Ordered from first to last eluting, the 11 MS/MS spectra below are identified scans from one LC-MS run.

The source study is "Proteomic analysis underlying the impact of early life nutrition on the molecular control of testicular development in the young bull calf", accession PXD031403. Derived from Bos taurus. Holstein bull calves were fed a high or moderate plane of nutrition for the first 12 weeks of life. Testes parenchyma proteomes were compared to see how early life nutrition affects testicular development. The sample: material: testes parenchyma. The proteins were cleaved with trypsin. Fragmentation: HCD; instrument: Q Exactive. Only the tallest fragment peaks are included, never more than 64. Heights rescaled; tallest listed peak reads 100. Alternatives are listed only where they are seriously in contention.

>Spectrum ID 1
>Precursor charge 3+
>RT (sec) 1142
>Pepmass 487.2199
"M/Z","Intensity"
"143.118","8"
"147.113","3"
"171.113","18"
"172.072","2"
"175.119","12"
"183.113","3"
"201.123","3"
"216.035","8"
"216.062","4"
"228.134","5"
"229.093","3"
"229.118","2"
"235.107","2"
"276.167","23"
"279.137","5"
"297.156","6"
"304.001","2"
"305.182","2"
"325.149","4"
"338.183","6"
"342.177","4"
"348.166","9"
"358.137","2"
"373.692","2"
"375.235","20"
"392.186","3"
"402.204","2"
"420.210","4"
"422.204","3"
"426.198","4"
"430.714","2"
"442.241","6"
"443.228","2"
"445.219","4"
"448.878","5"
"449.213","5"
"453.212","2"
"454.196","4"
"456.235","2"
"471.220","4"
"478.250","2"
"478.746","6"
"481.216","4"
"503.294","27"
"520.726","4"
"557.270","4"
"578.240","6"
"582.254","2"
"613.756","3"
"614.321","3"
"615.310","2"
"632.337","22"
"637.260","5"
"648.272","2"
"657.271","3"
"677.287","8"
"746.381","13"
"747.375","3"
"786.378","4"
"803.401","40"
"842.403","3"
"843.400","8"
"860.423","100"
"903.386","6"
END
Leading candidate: DFREEPEHDASK (probable)
Monoisotopic mass: 1458.6375 Da | Protein's organism: Bos taurus | Precursor neutral mass: 1458.638 Da
Identified fragments:
677.287	b5
578.240	b9^2
903.386	b7
449.213	y11^3 13C
448.878	y11^3
279.137	y5^2
520.726	b8^2
557.270	y5
420.210	y4
481.216	precursor-H2O^3
613.756	b10^2
147.113	y1
392.186	y7^2
657.271	b11^2
648.272	b11-H2O^2
305.182	y3
402.204	y4-H2O
235.107	a2

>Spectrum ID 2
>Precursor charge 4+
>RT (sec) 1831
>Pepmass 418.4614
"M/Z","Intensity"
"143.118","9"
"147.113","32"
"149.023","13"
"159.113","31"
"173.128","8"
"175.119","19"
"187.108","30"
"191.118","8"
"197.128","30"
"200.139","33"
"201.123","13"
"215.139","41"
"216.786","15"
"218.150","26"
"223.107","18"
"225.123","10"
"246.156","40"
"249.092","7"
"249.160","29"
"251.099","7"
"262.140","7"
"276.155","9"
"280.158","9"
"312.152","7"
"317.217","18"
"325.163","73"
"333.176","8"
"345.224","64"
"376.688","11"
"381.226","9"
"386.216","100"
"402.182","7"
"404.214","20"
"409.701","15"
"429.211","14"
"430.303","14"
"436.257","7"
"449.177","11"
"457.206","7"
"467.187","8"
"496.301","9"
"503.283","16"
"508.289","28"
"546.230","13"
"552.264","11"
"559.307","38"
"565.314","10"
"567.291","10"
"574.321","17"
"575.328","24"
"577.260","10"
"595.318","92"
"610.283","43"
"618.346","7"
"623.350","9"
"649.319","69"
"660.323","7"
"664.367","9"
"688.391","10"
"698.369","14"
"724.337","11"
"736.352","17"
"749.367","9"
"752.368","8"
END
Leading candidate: ENQHPSLLGGAGEPHK (probable)
Monoisotopic mass: 1669.8172 Da | Protein's organism: Bos taurus | Precursor neutral mass: 1669.816 Da
Identified fragments:
147.113	y1
376.688	y8^2
567.291	y5
381.226	y3
752.368	y8
191.118	y3^2
Probably co-isolated: EAHEPLAVADAK (3+, m/z 417.55): y2 218.150, y3 333.176, y4 404.214, b4 467.187, y5 503.283, y6 574.321

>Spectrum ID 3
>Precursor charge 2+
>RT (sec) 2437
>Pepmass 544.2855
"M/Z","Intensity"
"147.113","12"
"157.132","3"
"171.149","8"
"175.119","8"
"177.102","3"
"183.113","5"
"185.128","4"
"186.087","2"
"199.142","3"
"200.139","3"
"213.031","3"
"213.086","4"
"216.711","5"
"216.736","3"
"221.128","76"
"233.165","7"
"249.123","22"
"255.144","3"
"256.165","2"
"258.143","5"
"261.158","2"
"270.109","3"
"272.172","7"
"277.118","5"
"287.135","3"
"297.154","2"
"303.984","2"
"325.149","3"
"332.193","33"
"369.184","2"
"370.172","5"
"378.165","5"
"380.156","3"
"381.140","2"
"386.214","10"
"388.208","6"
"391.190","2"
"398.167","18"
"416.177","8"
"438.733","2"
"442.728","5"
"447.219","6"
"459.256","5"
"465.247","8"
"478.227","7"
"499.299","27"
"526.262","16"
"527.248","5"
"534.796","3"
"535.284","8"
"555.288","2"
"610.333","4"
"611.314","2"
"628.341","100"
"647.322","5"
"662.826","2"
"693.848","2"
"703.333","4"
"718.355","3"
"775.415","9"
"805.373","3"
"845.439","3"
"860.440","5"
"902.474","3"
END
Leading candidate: QVNVEELEK (probable)
Monoisotopic mass: 1086.5557 Da | Protein's organism: Bos taurus | Precursor neutral mass: 1086.556 Da
Identified fragments:
147.113	y1
535.284	precursor-H2O^2
258.143	y2-H2O
647.322	y5
860.440	y7
325.149	b3-NH3
200.139	a2

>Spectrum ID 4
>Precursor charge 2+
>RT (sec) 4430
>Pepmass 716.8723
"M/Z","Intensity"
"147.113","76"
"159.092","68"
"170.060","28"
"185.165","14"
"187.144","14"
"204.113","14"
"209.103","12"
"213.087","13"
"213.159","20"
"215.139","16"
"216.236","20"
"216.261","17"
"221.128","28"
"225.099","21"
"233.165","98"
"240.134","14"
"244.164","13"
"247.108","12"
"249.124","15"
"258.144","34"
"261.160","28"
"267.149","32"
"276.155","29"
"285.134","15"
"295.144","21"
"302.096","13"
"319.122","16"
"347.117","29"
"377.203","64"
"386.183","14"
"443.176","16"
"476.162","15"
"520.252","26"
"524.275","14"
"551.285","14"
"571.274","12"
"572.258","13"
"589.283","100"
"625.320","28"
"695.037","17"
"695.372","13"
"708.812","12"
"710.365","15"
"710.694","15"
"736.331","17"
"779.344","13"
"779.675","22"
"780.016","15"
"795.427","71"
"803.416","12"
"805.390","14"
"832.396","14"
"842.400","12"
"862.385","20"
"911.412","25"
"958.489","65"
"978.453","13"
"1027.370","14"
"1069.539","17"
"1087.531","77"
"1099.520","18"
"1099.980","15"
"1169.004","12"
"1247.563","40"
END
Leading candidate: VLLEELTDPTM(+15.99)R (probable)
Monoisotopic mass: 1431.7279 Da | Protein's organism: Bos taurus | Precursor neutral mass: 1431.730 Da
Identified fragments:
520.252	y4
213.159	b2
736.331	y6
185.165	a2
832.396	y7-NH3
978.453	y8
Probably co-isolated: WC(+57.02)EYGLTFTEK (2+, m/z 717.32): y1 147.113, y2 276.155, b2 347.117, y3 377.203, b3 476.162, y4 524.275, y5 625.320, y7 795.427, y8 958.489, y9 1087.531, y10 1247.563

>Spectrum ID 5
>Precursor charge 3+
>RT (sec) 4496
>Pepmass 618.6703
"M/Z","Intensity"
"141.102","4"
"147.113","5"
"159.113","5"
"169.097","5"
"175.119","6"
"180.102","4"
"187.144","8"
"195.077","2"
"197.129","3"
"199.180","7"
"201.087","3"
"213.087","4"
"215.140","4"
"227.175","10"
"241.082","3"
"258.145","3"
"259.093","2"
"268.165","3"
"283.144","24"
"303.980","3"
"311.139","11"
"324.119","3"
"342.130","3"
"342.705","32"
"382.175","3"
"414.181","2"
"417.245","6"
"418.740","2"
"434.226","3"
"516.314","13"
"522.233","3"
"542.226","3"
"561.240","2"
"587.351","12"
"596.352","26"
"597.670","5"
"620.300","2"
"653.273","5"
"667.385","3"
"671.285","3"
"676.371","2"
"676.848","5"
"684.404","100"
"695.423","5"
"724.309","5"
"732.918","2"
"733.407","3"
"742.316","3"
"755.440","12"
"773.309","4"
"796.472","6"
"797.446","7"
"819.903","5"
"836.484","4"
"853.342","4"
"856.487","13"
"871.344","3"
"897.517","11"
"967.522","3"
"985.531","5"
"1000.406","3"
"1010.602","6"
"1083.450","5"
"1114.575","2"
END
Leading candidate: LM(+15.99)ELHRQWELLLEK (probable)
Monoisotopic mass: 1852.9869 Da | Protein's organism: Bos taurus | Precursor neutral mass: 1852.989 Da
Identified fragments:
797.446	y12^2
676.848	b10^2
147.113	y1
667.385	y10-H2O^2
258.145	y2-H2O
197.129	b2-CH4SO
732.918	y11^2
620.300	b9^2
676.371	y10^2
Probably co-isolated: YFAGTMAEETAPAVLER (3+, m/z 619.30): y1 175.119, b2 311.139, b3 382.175, y3 417.245, y4 516.314, y5 587.351, b6 671.285, y6 684.404, y7 755.440, y8 856.487, y9 985.531, b9 1000.406, y10 1114.575

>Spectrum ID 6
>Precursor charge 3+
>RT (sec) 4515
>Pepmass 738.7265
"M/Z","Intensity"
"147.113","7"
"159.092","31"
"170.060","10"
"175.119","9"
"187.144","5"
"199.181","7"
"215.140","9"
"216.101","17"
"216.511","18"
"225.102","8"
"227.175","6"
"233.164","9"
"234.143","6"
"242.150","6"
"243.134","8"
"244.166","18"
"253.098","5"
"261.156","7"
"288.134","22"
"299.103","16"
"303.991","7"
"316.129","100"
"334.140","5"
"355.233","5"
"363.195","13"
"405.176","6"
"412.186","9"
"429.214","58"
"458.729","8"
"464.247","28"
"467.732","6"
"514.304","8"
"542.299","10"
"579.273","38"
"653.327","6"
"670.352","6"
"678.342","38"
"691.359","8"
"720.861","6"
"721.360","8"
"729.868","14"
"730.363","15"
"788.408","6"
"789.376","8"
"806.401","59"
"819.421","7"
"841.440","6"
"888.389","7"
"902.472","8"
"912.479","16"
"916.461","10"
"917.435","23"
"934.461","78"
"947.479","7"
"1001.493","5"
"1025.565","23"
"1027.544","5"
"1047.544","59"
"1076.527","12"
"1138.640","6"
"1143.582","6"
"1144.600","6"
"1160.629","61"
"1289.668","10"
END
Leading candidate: VVERELDALLEQQNTIESK (probable)
Monoisotopic mass: 2213.1539 Da | Protein's organism: Bos taurus | Precursor neutral mass: 2213.158 Da
Identified fragments:
1025.565	b9
912.479	b8
1076.527	y9
691.359	y6
147.113	y1
947.479	y8
819.421	y7
841.440	b7
1138.640	b10
234.143	y2
Probably co-isolated: WELLQQVDTSTR (2+, m/z 738.38): y1 175.119, b2 316.129, b3 429.214, y4 464.247, b4 542.299, y5 579.273, b5 670.352, y6 678.342, y7 806.401, y8 934.461, y9 1047.544, y10 1160.629, y11 1289.668

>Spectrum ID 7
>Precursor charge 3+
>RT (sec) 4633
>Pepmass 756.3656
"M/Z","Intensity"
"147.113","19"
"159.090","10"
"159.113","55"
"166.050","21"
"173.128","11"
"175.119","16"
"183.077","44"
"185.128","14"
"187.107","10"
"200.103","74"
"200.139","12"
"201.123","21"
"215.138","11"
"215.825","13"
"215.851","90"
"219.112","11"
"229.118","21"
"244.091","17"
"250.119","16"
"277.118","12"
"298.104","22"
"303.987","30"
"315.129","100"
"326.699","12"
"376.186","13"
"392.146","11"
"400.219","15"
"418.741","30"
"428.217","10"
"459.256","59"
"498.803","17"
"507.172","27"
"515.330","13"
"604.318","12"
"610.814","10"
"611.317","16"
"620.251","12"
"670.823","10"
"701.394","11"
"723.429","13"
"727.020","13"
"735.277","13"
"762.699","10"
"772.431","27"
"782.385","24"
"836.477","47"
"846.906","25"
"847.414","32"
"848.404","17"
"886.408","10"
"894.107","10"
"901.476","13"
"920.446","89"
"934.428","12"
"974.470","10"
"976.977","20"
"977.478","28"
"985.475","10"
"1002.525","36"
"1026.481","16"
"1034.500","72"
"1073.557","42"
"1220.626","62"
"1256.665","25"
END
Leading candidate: AQDIFEDDIFATEANKPSQK (confident)
Monoisotopic mass: 2266.0754 Da | Protein's organism: Bos taurus | Precursor neutral mass: 2266.075 Da
Identified fragments:
315.129	b3
920.446	y16^2
200.103	b2
1034.500	y18^2
1220.626	y11
459.256	y4
183.077	b2-NH3
1073.557	y10
1002.525	y9
847.414	y15^2 13C
977.478	y17^2 13C
507.172	int FEDD
772.431	y7
846.906	y15^2
782.385	y14^2
298.104	b3-NH3
201.123	int DI-CO
229.118	int DI
976.977	y17^2
147.113	y1
244.091	int QD
400.219	a4
376.186	int DIF
901.476	y8
277.118	int FE
701.394	y6
219.112	int FA
392.146	int FED
610.814	y11^2
428.217	b4

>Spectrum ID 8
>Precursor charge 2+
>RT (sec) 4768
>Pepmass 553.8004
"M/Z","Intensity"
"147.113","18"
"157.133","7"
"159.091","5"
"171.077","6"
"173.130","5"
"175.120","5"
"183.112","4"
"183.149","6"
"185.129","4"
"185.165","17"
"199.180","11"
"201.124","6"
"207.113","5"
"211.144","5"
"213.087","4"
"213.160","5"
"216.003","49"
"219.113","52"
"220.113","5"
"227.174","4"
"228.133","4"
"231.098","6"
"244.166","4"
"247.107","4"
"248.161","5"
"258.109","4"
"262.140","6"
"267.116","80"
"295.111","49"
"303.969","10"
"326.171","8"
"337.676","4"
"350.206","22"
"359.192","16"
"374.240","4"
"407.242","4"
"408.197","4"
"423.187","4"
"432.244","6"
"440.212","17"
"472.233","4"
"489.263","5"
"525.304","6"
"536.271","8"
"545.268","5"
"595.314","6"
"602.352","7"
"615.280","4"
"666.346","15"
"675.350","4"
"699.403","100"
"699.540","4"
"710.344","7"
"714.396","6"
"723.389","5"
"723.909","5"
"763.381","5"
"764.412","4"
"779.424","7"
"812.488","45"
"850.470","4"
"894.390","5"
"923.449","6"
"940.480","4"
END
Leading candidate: YMLPLDNLK (confident)
Monoisotopic mass: 1105.5842 Da | Precursor neutral mass: 1105.586 Da
Identified fragments:
699.403	y6
267.116	a2
295.111	b2
812.488	y7
350.206	y6^2
147.113	y1
440.212	int PLDN
326.171	int PLD
602.352	y5
183.149	int LP-CO
211.144	int LP
489.263	y4
374.240	y3
228.133	int NL
408.197	b3

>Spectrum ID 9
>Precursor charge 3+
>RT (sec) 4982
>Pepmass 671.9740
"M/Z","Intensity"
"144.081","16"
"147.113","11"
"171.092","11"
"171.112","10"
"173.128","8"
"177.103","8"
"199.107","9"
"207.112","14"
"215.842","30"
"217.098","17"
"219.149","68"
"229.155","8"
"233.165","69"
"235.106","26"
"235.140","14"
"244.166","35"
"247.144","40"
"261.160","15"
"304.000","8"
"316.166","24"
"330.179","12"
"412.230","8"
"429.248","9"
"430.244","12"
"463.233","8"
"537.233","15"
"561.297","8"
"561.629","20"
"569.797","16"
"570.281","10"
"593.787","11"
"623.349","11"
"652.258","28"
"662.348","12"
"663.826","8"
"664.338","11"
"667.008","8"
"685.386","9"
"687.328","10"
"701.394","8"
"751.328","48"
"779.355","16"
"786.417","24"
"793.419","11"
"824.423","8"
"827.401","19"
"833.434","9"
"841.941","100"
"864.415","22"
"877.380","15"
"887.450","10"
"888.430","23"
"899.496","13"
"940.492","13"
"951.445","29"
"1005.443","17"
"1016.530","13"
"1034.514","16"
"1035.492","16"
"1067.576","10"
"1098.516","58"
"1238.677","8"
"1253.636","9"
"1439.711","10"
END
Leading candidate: FINDC(+57.02)TDLFSELM(+15.99)HQK (probable)
Monoisotopic mass: 2012.8972 Da | Protein's organism: Bos taurus | Precursor neutral mass: 2012.900 Da
Identified fragments:
233.165	a2
888.430	y7
1035.492	y8
877.380	y14^2
261.160	b2
147.113	y1
824.423	y7-CH4SO
412.230	y3

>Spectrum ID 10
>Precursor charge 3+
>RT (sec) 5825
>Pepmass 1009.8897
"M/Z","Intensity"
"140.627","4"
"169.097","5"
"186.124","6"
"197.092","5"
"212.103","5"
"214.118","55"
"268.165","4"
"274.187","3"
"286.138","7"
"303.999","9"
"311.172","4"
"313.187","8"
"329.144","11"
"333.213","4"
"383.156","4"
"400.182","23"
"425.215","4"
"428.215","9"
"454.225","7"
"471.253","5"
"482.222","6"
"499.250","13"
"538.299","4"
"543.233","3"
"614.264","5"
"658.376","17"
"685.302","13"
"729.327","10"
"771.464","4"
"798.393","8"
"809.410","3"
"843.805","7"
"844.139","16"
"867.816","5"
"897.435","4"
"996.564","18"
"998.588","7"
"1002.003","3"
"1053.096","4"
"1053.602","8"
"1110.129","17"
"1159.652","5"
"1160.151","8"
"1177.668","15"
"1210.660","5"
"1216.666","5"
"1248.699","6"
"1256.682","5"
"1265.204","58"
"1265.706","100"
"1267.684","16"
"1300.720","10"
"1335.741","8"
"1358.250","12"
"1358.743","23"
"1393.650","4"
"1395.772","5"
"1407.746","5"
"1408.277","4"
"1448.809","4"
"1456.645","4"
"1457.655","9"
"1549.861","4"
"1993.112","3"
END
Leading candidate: VNVDAPNVNIGGLAANLKGPDVQLPEVSVK (confident)
Monoisotopic mass: 3026.6400 Da | Protein's organism: Bos taurus | Precursor neutral mass: 3026.647 Da
Identified fragments:
1265.706	y25^2 13C
1265.204	y25^2
214.118	b2
400.182	int NVDA
1358.743	y27^2 13C
996.564	y20^2
1110.129	y22^2
658.376	y6
1267.684	y12
499.250	b5
1358.250	y27^2
329.144	int NVD
1300.720	y26^2
428.215	b4
313.187	b3
1053.602	y21^2 13C
1160.151	y23^2 13C
286.138	int VDA
998.588	y9
482.222	b5-NH3
186.124	a2
471.253	a5
1256.682	y25-NH3^2
1210.660	y11
1395.772	y13
1159.652	y23^2
212.103	int PN
197.092	b2-NH3
1216.666	y24^2
1407.746	y28^2
169.097	int AP
311.172	int PNV
333.213	y3
1053.096	y21^2
425.215	int PNVN
538.299	int PNVNI
771.464	y7
809.410	b8

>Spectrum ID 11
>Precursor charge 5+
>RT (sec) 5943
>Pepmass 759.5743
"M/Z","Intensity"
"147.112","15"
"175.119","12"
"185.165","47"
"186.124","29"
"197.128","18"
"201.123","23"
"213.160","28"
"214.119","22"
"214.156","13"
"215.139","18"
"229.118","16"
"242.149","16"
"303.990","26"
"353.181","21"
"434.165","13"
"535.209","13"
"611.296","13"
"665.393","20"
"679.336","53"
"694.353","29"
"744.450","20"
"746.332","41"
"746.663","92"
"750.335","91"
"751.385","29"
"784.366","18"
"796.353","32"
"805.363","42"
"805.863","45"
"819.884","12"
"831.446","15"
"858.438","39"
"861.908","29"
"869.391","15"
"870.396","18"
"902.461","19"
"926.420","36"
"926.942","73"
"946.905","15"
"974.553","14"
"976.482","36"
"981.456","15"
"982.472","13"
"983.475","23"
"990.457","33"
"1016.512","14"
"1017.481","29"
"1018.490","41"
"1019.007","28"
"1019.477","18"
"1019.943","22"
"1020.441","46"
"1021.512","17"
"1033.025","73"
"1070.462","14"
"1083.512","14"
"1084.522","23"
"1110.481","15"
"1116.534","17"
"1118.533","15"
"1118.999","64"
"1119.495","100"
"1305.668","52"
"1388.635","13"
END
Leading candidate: EVAETSM(+15.99)HHLLETDIEQVSQLSALVDAQLDYHR (probable)
Monoisotopic mass: 3792.8265 Da | Protein's organism: Bos taurus | Precursor neutral mass: 3792.835 Da
Identified fragments:
805.863	b14^2 13C
805.363	b14^2
858.438	y15^2
926.420	b16^2
990.457	b17^2
796.353	b14-H2O^2
694.353	y12^2
861.908	b15^2
1017.481	y8
201.123	a2
902.461	y7
1116.534	y9
229.118	b2
981.456	b17-H2O^2
1083.512	b19^2
175.119	y1